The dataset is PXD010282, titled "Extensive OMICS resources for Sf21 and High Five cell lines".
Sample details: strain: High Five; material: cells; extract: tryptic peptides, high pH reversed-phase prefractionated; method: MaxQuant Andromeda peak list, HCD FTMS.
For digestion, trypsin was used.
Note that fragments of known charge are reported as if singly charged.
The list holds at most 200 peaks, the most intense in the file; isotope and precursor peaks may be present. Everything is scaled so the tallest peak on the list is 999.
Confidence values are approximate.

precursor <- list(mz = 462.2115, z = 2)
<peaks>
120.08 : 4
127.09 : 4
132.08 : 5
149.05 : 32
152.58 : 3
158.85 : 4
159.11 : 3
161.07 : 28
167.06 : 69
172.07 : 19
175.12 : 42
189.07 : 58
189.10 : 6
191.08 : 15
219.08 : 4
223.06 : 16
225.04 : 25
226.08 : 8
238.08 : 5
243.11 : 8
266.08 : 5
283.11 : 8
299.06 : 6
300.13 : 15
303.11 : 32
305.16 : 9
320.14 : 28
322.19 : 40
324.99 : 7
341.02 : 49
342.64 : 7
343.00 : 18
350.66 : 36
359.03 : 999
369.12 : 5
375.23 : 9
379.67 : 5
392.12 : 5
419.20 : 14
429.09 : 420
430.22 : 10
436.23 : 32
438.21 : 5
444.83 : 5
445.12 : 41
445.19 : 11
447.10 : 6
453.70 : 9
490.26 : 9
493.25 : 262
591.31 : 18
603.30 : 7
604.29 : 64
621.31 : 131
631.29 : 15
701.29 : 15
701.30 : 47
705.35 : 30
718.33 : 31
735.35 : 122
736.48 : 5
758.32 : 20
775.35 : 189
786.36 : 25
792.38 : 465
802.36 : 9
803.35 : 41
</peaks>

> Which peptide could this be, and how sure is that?
MGNQGNFR - 99%

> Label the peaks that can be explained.
* 120.08 = imm F
* 161.07 = a2
* 172.07 = int. GN
* 175.12 = y1
* 189.07 = b2
* 243.11 = int. NQ
* 300.13 = int. GNQ
* 303.11 = b3
* 305.16 = y2-NH3
* 322.19 = y2
* 419.20 = y3-NH3
* 436.23 = y3
* 453.70 = precursor-NH3(2+)
* 493.25 = y4
* 604.29 = y5-NH3
* 621.31 = y5
* 718.33 = y6-NH3
* 735.35 = y6
* 775.35 = y7-NH3
* 792.38 = y7

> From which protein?
SFRICE_016488 (SFRICE_016488, A0A2H1VVL6, Spodoptera frugiperda), residues 102 to 109 (other genes whose proteins hold it: 2).

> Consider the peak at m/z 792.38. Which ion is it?
What appears at m/z 792.38 is y7, namely the last 7 residues (GNQGNFR), charge 1+.

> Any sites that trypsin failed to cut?
None present.

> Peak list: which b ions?
b2 and b3.